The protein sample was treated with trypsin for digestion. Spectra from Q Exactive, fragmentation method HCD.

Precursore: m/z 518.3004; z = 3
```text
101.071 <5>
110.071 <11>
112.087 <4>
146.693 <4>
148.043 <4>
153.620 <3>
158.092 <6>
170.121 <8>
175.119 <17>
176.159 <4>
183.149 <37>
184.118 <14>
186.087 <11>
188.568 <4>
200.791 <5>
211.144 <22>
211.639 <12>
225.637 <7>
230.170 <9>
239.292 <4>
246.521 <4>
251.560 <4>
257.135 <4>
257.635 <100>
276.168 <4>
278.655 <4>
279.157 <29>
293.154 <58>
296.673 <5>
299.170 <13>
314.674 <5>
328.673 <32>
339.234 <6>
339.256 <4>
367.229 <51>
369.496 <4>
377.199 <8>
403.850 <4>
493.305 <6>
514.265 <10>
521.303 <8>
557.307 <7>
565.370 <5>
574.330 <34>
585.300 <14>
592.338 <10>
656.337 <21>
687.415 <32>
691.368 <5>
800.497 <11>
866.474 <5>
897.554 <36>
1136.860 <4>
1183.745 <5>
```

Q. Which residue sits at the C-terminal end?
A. Arginine, symbol R.

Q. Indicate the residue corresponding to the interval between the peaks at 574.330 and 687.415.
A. The residue matching the gap of 113.085 is leucine or isoleucine (L/I), residue mass 113.084.

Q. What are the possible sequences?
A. [TMT6plex]-HM[Oxidation]AAPLIGQLTR
Estimated confidence: very high, 99%
Not ruled out: none in contention

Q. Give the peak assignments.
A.
101.071 Imm-Q
110.071 Imm-H
112.087 Imm-R-NH3
158.092 y1-NH3
175.119 y1
183.149 int. PL-CO
184.118 b1++
186.087 int. GQ
211.144 int. PL
230.170 tag ion
257.635 b2++
276.168 y2
279.157 y5-NH3++
293.154 b3++
299.170 int. IGQ
328.673 b4++
339.234 a1
367.229 b1
377.199 b5++
514.265 b2
521.303 b3-CH4SO
557.307 a3
574.330 y5
585.300 b3
592.338 b4-CH4SO
656.337 b4
687.415 y6
800.497 y7
866.474 b6
897.554 y8

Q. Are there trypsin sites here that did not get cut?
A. No.